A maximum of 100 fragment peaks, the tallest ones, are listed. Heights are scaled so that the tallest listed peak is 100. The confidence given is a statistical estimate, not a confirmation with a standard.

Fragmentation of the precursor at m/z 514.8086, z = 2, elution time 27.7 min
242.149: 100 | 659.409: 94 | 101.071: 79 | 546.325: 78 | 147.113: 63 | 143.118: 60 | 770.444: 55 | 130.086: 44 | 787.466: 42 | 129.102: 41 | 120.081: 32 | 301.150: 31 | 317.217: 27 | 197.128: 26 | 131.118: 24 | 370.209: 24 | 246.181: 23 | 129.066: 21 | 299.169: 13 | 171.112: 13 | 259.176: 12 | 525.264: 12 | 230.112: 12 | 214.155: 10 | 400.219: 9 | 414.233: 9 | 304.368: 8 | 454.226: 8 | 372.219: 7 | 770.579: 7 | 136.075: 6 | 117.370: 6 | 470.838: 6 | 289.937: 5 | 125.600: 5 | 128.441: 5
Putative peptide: AGLQITQAVK 0.99
Modified residues: none
Molecular formula: C45H81N13O14
Precursor error: +0.1 ppm
Explained intensity: 83%
Cleavages seen: 7 of 9
Protein: Uncharacterized protein (PCOR1329_LOCUS81880, A0ABN9Y6D6)
Position in protein: 153-162
Measured neutral mass: 1027.603 Da
Order taken from the database: A1-G2, T6-Q7
Marked peaks:
101.071 → a2
129.066 → b2
129.102 → y1-18
130.086 → y1-17
143.118 → int GL-28
147.113 → y1
171.112 → int GL
214.155 → a3
230.112 → int TQ
242.149 → b3
246.181 → y2
299.169 → int GLQ
301.150 → int TQA
317.217 → y3
370.209 → b4
400.219 → int TQAV
414.233 → int ITQA
546.325 → y5
659.409 → y6
770.444 → y7-17
787.466 → y7

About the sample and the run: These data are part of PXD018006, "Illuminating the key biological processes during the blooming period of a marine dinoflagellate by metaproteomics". Species of origin: Prorocentrum donghaiense. Sample details: material: cells (field phytoplankton); setting: coastal sea, dinoflagellate bloom area; extract: tryptic peptides, high-pH reversed-phase fraction. Peptides were generated by digestion with trypsin. Fragmentation by HCD; spectra measured on Q Exactive HF.